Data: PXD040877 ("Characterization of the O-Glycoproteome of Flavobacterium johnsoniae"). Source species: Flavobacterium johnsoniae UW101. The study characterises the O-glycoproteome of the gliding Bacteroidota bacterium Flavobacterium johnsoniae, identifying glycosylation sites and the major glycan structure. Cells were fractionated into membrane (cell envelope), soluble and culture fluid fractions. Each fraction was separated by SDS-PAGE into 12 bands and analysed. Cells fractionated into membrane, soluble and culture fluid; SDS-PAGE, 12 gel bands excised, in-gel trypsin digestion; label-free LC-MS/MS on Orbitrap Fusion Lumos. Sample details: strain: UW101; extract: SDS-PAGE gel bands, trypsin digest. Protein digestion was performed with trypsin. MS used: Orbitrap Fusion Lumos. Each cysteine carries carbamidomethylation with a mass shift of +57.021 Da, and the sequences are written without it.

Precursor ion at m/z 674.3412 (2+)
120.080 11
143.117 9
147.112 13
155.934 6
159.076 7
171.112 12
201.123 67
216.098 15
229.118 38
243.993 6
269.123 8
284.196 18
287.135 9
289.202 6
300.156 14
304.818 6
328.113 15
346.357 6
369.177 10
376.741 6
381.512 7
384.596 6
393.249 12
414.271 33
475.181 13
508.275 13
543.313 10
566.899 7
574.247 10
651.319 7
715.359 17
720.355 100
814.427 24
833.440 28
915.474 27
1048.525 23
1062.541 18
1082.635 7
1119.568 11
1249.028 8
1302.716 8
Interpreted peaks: y1 at 147.112, y3 at 393.249, y4 at 508.275, y6 at 720.355, y7 at 833.440, y9 at 1048.525, y10 at 1119.568, b2 at 229.118, b3 at 300.156, b4-H2O at 369.177, a2 at 201.123, AS internal at 159.076, SQ internal at 216.098, ASQ-H2O internal at 269.123, ASQ internal at 287.135, PDD internal at 328.113, PDDF internal at 475.181, PDDFV internal at 574.247, immonium F at 120.080
Suggested sequence: DLASQIPDDFVK (0.99)
Elemental formula: C60H94N14O21
Mass error: -2.9 ppm
Bond coverage: 7 of 11
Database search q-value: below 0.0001
From protein: Indole-3-glycerol phosphate synthase (trpC, A5FA71)
Residues: 202-213
Organism: Flavobacterium johnsoniae
Measured neutral mass: 1346.668 Da
Order not shown by the fragments: D1-L2, S4-Q5, P7-D8, F10-V11